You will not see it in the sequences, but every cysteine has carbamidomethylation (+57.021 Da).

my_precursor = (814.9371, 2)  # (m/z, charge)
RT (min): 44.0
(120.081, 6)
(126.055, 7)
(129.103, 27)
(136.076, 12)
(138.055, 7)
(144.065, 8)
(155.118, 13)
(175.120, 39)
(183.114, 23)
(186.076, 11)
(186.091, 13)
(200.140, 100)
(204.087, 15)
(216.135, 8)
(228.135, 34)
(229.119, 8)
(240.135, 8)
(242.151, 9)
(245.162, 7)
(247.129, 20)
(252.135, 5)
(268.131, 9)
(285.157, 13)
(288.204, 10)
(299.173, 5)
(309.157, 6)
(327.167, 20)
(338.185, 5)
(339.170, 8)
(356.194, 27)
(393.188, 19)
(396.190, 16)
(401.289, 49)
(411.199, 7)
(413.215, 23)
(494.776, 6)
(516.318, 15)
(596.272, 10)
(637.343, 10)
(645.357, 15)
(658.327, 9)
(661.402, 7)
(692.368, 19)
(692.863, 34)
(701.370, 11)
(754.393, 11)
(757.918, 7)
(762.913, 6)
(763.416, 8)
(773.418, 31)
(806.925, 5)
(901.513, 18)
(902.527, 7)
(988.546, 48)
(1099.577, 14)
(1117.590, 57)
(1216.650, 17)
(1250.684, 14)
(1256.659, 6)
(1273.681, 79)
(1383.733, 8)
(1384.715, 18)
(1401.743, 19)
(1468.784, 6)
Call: NLQGVESKQEDLIR (confident, 99%)
Mods: none
Backbone bonds with an ion: 13 of 13
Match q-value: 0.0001
Precursor neutral mass: 1627.860 Da
Order taken from the database: none
Fragment assignments: y1+ at 175.12; y2+ at 288.20; y3+ at 401.29; y4+ at 516.32; y5+ at 645.36; y6+ at 773.42; y7+ at 901.51; y8+ at 988.55; y8++ at 494.78; y9+ at 1117.59; y10+ at 1216.65; y11+ at 1273.68; y11++ at 637.34; y12+ at 1401.74; y12++ at 701.37; y13++ at 757.92; b2+ at 228.14; b3+ at 356.19; b4+ at 413.22; y9-H2O+ at 1099.58; y11-NH3+ at 1256.66; y12-H2O+ at 1383.73; y12-NH3+ at 1384.72; y12-H2O++ at 692.37; y12-NH3++ at 692.86; b3-H2O+ at 338.19; b3-NH3+ at 339.17; b4-NH3+ at 396.19; a2+ at 200.14; SK internal at 216.14; VE internal at 229.12; LQ internal at 242.15; QGV internal at 285.16; LQG internal at 299.17

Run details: Organisms in this study: Candidatus Kuenenia stuttgartensis and Candidatus Brocadia sapporoensis. Recorded for this sample: material: enrichment culture biomass. Proteolysis was carried out with trypsin. The instrument was Q Exactive, and the fragmentation method was HCD.